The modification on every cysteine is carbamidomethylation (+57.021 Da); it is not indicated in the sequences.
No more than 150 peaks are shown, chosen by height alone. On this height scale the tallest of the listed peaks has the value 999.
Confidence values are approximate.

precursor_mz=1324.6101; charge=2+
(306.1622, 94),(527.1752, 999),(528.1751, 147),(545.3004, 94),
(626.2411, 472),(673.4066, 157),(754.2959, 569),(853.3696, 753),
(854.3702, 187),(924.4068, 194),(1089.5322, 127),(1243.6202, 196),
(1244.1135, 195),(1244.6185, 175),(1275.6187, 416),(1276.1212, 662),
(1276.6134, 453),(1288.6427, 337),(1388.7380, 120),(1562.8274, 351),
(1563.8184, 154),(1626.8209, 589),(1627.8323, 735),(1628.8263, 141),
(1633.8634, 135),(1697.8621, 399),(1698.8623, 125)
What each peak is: 545.3004 is y5, 673.4066 is y6, 1089.5322 is y10, 1288.6427 is y12, 1626.8209 is y16, 1697.8621 is y17, 1562.8274 is y16-CH4SO, 1633.8634 is y17-CH4SO, 527.1752 is b6-H3PO4, 626.2411 is b7-H3PO4, 754.2959 is b8-H3PO4, 853.3696 is b9-H3PO4, 924.4068 is b10-H3PO4, 1275.6187 is parent-H3PO4^2, 528.1751 is b6-H3PO4 M+1, 854.3702 is b9-H3PO4 M+1, 1276.1212 is parent-H3PO4^2 M+1, 1276.6134 is parent-H3PO4^2 M+2, 1563.8184 is y16-CH4SO M+1, 1627.8323 is y16 M+1, 1628.8263 is y16 M+2, 1698.8623 is y17 M+1
Rank 1: (+42.01)-S(+79.97)DAGGDVQVAPAAVAQGPM(+15.99)DKEGALR (0.90)
Mods: acetylation on the N-terminus, phosphorylation on S1 and oxidation on M19 | Chemical formula: C106H175N32O43PS | Monoisotopic mass: 2647.1949 Da | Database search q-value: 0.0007 | Species: Caenorhabditis elegans | Observed mass: 2647.206 Da | Residues whose order the peaks leave open: S1-V9, P11-V14, A15-Q16, G17-D20, E22-R26

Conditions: organism=Caenorhabditis elegans. Sample details: material: whole animals, neuronal proteins labelled by TurboID; genotype: pan-neuronal pkc-1(A160E) gain of function; pan-neuronal TurboID; time: young adult; extract: streptavidin-enriched proteins, phosphopeptides. Digestion was done with trypsin. The measurements used Q Exactive HF as the mass spectrometer and HCD for fragmentation.